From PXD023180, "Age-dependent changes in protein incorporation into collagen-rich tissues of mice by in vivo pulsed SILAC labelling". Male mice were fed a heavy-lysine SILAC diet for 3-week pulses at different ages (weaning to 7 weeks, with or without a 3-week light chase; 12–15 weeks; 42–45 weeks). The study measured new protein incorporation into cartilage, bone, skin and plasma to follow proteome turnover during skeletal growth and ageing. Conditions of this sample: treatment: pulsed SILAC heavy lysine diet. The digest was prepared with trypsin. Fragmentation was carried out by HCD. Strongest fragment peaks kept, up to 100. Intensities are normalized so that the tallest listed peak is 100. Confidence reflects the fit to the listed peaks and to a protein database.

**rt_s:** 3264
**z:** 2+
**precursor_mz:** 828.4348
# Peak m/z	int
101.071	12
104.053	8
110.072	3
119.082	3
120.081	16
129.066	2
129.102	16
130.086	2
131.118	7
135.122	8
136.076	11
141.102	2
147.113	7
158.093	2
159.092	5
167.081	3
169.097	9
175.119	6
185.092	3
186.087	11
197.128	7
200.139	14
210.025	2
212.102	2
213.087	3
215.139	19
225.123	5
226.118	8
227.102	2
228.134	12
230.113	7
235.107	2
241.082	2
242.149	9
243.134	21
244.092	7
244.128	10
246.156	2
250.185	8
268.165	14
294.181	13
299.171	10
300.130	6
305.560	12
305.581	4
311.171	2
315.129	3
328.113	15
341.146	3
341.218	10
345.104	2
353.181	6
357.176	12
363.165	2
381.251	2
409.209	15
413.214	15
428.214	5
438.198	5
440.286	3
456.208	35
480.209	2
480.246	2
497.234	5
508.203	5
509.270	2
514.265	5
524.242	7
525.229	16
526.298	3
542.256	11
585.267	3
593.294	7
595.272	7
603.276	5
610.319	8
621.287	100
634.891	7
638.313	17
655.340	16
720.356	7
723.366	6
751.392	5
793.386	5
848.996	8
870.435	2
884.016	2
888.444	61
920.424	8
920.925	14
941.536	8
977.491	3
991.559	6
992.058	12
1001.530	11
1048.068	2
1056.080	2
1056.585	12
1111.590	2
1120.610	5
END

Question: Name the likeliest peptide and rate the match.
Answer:
1. IENANLIPAVPDDKF - 99%

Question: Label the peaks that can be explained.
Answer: y2 = 294.18 | y3 = 409.21 | y5 = 621.29 | y6 = 720.36 | y8 = 888.44 | y9 = 1001.53 | b2 = 243.13 | b3 = 357.18 | b4 = 428.21 | b5 = 542.26 | b6 = 655.34 | y5-H2O = 603.28 | y8-H2O = 870.44 | b2-H2O = 225.12 | b5-NH3 = 525.23 | b6-NH3 = 638.31 | b7-NH3 = 751.39 | a2 = 215.14 | a5 = 514.27 | internal PA-CO = 141.10 | internal NA-CO = 158.09 | internal PA = 169.10 | internal PD-CO = 185.09 | internal NA = 186.09 | internal VP = 197.13 | internal NL-CO = 200.14 | internal PD = 213.09 | internal NL = 228.13 | internal EN = 244.09 | internal DK = 244.13 | internal PAV = 268.17 | internal ANL = 299.17 | internal NAN = 300.13 | internal ENA = 315.13 | internal PDD = 328.11 | internal NLI = 341.22 | internal IPAV = 381.25 | internal NANL = 413.21 | internal PDDK = 456.21 | internal PAVPD = 480.25 | internal PAVPDD = 595.27 | immonium F = 120.08

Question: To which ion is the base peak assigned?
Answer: m/z 621.287 is assigned as y5, that is, the last 5 residues (PDDKF), charge 1+.

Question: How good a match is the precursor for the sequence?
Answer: Calculated m/z: 828.4356; error: -1.0 ppm.

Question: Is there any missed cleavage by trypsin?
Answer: 1 left uncut: after K14.